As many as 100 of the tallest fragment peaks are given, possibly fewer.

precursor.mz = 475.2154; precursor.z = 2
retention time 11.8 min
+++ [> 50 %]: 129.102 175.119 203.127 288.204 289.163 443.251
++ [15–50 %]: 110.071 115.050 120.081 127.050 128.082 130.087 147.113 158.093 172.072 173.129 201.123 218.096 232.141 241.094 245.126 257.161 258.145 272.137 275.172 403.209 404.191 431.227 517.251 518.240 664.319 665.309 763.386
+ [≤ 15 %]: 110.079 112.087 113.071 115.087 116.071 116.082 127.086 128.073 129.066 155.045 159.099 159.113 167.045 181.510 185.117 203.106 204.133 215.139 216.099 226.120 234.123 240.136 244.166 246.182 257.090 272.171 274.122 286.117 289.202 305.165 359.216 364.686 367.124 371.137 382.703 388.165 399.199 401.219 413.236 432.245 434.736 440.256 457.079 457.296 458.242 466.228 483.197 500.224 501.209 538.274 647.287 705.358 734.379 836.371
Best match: GGGNFNNNR
Match probability: 99%
Other contenders: n/a
Modifications: none
Calculated monoisotopic mass: 948.4162 Da
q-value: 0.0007
Precursor neutral mass: 948.416 Da
Order not fixed by the main ion series: none
Peak labels:
- 112.087: R-NH3 immonium
- 115.050: b2
- 120.081: F immonium
- 158.093: y1-NH3
- 172.072: b3
- 175.119: y1
- 272.137: y2-NH3
- 286.117: b4
- 289.163: y2
- 403.209: y3
- 500.224: y4-NH3
- 517.251: y4
- 647.287: y5-NH3
- 664.319: y5

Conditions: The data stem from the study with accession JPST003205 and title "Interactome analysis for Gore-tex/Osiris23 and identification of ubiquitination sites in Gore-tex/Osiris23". Organism(s): Drosophila melanogaster. Recorded for this sample: strain: Schneider 2 (S2) cells; material: cultured cells; medium: Sf-900II serum-free medium. Digested with trypsin.